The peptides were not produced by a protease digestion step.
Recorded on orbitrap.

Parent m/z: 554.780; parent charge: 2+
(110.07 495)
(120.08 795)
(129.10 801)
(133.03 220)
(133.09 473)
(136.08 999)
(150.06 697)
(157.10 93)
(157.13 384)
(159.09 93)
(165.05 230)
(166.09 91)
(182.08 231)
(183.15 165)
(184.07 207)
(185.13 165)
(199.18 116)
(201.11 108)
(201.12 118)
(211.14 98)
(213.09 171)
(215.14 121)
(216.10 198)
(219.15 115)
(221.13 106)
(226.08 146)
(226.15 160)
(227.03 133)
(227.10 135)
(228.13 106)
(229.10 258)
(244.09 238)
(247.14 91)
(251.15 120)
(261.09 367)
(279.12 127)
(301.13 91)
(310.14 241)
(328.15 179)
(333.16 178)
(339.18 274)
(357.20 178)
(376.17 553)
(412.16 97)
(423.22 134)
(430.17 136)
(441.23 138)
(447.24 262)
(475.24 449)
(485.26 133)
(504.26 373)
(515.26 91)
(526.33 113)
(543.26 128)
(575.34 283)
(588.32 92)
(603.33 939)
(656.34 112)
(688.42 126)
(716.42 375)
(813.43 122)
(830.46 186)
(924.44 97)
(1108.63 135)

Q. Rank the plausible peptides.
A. KPMFVINEM
Probability: 0.99

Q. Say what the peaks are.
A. F immonium 120.08 | y1+ 150.06 | b2+ 226.15 | y2-H2O+ 261.09 | b3-H2O+ 339.18 | b3+ 357.20 | internal PMF 376.17 | internal PMFV 475.24 | b4+ 504.26 | a5+ 575.34 | internal PMFVI 588.32 | b5+ 603.33 | a6+ 688.42 | b6+ 716.42 | b7-NH3+ 813.43 | b7+ 830.46

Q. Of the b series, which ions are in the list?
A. b2, b3, b4, b5, b6 and b7.

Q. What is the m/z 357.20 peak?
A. That peak, m/z 357.20, is b3+: the first 3 residues (KPM), charge 1+.

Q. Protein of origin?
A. Ubiquitin carboxyl-terminal hydrolase 42 (USP42, Q9H9J4), residues 175 to 183.